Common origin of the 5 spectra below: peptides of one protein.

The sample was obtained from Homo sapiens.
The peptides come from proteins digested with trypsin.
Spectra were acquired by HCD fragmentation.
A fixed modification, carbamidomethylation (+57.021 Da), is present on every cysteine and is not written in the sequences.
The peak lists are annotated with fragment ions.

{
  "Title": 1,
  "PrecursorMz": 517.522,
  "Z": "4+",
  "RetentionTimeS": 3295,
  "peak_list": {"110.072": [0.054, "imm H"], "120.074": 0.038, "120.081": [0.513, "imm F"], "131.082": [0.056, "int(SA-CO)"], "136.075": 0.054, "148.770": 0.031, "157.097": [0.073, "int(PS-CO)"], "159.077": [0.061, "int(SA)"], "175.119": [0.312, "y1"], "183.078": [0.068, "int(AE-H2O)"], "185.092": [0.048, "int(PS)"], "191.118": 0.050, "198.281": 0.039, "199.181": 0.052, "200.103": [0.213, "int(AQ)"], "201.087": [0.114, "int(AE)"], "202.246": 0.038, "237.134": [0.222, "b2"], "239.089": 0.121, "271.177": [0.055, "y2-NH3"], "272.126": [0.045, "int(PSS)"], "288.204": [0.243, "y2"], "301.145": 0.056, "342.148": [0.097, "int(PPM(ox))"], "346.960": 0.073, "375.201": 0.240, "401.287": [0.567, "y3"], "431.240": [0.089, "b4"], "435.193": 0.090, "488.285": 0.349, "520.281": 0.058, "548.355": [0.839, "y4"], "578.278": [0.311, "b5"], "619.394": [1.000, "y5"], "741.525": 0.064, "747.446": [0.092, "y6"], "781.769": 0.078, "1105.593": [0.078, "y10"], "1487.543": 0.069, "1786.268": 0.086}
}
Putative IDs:
1) VHPPM(ox)PSSLSAEAQAFLLR (confidence 0.99)

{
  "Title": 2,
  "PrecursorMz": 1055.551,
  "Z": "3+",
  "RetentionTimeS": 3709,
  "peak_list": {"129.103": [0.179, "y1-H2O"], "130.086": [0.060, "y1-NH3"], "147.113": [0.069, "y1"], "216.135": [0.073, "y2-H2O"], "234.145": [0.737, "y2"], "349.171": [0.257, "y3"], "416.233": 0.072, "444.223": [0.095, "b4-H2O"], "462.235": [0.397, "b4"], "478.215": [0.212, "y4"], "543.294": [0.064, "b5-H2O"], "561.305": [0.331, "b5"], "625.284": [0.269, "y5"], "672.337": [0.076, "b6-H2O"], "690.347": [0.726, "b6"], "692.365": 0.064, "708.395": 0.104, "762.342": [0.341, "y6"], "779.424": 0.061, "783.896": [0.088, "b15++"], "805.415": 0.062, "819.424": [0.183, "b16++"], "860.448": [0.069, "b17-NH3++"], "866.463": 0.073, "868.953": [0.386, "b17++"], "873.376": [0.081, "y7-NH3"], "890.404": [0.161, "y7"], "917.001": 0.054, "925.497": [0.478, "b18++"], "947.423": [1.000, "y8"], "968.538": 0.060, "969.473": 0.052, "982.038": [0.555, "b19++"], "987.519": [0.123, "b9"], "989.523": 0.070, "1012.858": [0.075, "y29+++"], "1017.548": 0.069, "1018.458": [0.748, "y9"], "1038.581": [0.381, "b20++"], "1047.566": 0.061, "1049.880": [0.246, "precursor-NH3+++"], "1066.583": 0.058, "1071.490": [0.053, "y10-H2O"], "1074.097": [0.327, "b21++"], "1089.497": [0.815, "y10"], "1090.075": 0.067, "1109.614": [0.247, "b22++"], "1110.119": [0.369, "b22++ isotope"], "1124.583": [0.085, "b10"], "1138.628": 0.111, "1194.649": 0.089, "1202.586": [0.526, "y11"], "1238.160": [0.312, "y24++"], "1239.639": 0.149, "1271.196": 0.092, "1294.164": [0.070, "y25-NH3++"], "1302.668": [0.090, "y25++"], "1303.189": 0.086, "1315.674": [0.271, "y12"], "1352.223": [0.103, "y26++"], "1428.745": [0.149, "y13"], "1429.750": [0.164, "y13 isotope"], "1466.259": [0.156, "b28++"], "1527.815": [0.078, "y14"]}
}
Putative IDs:
1) KAFDVEPSLHSGINAAVLLIAAGQHFEDSK (confidence 0.99)

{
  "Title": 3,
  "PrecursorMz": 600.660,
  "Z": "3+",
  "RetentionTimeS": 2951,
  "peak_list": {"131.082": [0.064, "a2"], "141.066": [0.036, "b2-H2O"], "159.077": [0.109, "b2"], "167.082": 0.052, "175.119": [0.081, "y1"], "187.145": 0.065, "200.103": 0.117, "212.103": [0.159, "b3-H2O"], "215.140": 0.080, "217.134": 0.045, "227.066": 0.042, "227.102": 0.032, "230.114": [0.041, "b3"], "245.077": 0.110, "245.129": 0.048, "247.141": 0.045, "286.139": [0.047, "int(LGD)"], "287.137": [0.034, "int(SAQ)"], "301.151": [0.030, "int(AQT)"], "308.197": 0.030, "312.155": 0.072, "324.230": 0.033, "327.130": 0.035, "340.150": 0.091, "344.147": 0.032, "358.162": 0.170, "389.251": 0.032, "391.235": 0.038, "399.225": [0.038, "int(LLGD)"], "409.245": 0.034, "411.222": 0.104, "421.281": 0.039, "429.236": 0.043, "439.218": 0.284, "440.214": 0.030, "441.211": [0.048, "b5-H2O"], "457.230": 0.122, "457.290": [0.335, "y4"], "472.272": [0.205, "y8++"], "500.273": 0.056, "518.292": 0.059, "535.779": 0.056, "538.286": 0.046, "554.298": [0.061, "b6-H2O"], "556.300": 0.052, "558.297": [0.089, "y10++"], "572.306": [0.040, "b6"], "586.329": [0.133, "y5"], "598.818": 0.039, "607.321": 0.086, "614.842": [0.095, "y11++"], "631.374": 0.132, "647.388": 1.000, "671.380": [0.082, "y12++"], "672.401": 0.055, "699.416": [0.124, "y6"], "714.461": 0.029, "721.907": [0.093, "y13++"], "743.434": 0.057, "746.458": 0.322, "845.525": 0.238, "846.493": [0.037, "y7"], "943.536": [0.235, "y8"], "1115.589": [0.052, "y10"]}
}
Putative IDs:
1) ASAQTLLGDPFLQ(deam)PGKR (confidence 0.99)

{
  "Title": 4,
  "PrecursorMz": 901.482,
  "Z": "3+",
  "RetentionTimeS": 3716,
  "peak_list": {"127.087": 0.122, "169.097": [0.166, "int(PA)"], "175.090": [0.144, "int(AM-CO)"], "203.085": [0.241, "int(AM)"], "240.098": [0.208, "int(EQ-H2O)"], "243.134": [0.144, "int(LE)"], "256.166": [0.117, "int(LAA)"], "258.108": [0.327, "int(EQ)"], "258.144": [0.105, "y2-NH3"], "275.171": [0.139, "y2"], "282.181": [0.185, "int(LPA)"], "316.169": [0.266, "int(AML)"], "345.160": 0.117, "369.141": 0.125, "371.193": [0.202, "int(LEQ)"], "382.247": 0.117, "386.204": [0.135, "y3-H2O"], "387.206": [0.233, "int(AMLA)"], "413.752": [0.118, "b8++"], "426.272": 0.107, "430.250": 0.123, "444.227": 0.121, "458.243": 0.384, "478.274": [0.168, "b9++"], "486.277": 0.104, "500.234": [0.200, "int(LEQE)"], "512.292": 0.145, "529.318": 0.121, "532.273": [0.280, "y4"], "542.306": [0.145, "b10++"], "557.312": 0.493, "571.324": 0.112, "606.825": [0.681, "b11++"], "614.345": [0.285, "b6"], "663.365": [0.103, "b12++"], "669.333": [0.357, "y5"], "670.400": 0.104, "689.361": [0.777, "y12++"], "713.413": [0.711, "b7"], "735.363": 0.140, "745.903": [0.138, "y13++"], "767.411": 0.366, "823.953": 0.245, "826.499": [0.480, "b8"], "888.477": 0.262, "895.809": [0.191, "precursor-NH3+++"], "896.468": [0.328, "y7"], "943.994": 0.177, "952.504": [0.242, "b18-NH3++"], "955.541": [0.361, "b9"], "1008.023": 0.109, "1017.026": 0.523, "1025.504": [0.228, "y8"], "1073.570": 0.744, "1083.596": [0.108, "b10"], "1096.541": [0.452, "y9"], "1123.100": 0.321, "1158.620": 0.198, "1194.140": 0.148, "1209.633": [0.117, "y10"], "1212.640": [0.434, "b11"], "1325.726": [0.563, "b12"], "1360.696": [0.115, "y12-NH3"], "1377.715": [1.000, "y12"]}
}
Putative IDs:
1) RAMLAAVLEQELPALAENLHQEQK (confidence 0.99)

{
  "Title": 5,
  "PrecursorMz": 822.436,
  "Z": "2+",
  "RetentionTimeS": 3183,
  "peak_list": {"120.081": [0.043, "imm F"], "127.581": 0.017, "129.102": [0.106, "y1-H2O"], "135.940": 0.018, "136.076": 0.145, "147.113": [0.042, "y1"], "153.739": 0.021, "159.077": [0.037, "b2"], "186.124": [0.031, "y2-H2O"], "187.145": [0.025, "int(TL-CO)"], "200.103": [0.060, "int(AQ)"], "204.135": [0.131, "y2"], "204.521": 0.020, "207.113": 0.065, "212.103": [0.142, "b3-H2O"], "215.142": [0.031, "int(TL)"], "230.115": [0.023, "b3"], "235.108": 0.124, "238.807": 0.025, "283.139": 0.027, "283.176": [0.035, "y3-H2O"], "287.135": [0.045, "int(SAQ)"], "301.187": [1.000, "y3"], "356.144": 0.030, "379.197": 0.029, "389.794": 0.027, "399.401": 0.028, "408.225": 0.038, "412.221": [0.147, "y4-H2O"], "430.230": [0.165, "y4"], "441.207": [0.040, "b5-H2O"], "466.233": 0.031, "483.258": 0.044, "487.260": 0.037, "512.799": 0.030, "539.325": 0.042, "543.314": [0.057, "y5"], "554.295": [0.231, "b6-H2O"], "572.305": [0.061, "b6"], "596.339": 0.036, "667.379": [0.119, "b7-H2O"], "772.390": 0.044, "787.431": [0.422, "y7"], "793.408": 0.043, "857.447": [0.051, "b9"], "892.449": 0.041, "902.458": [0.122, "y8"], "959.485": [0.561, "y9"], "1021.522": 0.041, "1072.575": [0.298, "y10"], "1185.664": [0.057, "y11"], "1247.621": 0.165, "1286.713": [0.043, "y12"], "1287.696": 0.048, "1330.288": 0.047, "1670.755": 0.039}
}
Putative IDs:
1) ASAQTLLGDPFLQ(deam)PGK (confidence 0.99)

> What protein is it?
Mitogen-activated protein kinase kinase kinase 6 (MAP3K6, O95382).

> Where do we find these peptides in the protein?
KAFDVEPSLHSGINAAVLLIAAGQHFEDSK (384-413), VHPPMPSSLSAEAQAFLLR (867-885), ASAQTLLGDPFLQPGK (895-910), ASAQTLLGDPFLQPGKR (895-911), RAMLAAVLEQELPALAENLHQEQK (1001-1024).

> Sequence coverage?
7% of the sequence (90 out of 1288 residues).